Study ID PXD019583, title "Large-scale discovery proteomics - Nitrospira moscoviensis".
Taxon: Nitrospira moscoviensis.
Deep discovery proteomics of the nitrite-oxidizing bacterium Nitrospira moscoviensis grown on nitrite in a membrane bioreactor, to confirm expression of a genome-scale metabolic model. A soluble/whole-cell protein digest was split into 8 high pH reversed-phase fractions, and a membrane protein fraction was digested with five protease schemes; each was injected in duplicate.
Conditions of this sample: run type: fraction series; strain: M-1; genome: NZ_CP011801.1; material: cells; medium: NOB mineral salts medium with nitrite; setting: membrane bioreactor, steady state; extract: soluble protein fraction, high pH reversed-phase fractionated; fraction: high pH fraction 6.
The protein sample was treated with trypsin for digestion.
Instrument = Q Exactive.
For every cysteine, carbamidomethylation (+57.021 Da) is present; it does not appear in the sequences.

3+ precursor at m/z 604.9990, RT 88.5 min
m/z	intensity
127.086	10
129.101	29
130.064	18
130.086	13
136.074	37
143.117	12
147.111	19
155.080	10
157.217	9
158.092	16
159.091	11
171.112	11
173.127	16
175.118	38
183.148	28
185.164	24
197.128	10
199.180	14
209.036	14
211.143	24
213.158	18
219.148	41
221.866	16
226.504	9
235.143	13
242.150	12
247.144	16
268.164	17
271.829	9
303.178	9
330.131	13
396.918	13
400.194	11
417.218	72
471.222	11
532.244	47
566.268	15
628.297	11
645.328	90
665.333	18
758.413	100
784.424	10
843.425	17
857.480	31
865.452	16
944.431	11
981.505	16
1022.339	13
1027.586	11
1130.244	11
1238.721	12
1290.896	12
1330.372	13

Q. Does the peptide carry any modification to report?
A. No.

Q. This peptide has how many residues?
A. A total of 16 residues.

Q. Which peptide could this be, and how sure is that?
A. FVEEAPIGLVILDNQR, 99%

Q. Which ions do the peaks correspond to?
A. int IG-CO at 143.117; y1-NH3 at 158.092; int IG at 171.112; y1 at 175.118; int PI-CO at 183.148; int LV-CO at 185.164; int PI at 211.143; int LV at 213.158; a2 at 219.148; b2 at 247.144; int PIG at 268.164; y2 at 303.178; int EEA at 330.131; y3-NH3 at 400.194; y3 at 417.218; y4 at 532.244; y5-NH3 at 628.297; y5 at 645.328; y6 at 758.413; b8 at 843.425; y7 at 857.480; y9 at 1027.586

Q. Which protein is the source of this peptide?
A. histidine kinase (NITMOv2_0513, A0A0K2G7X2), residues 573 to 588.

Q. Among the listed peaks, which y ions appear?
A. y1, y2, y3, y4, y5, y6, y7 and y9.

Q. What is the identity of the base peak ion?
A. The m/z 758.413 peak is y6, meaning the last 6 residues (ILDNQR), charge 1+.